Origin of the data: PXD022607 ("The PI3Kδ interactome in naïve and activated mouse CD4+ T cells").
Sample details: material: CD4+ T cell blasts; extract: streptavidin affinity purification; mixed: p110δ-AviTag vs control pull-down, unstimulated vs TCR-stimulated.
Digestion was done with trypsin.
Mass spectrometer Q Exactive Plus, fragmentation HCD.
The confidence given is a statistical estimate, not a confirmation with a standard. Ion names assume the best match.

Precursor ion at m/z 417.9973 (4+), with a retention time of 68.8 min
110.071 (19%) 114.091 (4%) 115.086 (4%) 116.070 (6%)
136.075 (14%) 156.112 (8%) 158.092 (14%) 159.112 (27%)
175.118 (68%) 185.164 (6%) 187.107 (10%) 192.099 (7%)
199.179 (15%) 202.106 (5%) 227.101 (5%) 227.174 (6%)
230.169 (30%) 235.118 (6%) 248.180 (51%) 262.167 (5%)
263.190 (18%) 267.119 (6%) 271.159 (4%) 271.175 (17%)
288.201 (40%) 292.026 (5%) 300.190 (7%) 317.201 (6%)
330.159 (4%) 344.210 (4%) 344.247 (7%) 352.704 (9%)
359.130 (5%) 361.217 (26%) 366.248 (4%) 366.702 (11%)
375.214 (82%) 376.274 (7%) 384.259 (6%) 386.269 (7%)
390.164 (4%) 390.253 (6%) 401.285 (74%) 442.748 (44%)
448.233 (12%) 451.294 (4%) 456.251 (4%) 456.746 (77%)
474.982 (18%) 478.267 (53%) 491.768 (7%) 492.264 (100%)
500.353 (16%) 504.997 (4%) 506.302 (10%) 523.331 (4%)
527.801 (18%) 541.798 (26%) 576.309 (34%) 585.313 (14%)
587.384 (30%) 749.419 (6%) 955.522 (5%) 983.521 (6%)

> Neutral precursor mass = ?
1667.960 Da, i.e. (m/z − 1.00728) × 4.

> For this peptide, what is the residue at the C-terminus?
Arginine, i.e. R.

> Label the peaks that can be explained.
y(1) +R (175.118) | y(2) +L (288.201) | y(3) +L (401.285) | y(4) +V (500.353) | y(5) +S (587.384) | b(1) +(tmt)-R (386.269) | b(2) +H (523.331) | b(2)^2+ (262.167) | b(4) +PE (749.419) | b(4)^2+ (375.214) | b(5)^2+ +Y (456.746) | b(6) +A (983.521) | b(6)^2+ (492.264) | b(7)^2+ +V (541.798) | b(8)^2+ +S (585.313) | y(1)-NH3 (158.092) | y(2)-NH3 (271.175) | y(3)-NH3 (384.259) | b(2)-NH3 (506.302) | b(4)-NH3^2+ (366.702) | b(5)-NH3^2+ (448.233) | b(8)-H2O^2+ (576.309) | a(6) (955.522) | int. VS-CO (159.112) | int. VS (187.107) | int. LL-CO (199.179) | int. PE (227.101) | int. LL (227.174) | int. HP (235.118) | int. SVL (300.190) | int. PEY (390.164) | H immonium (110.071) | Y immonium (136.075) | intact tag (230.169)

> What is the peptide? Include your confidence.
(tmt)-RHPEYAVSVLLR
Conf.: almost certain, 99%

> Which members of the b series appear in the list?
b1, b2, b4, b5, b6, b7 and b8.

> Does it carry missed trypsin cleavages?
Cleavage did not occur after R1; the total is 1.

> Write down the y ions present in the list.
y1, y2, y3, y4 and y5.

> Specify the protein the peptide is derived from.
Albumin (ALB, P02769, Bos taurus), residues 360 to 371.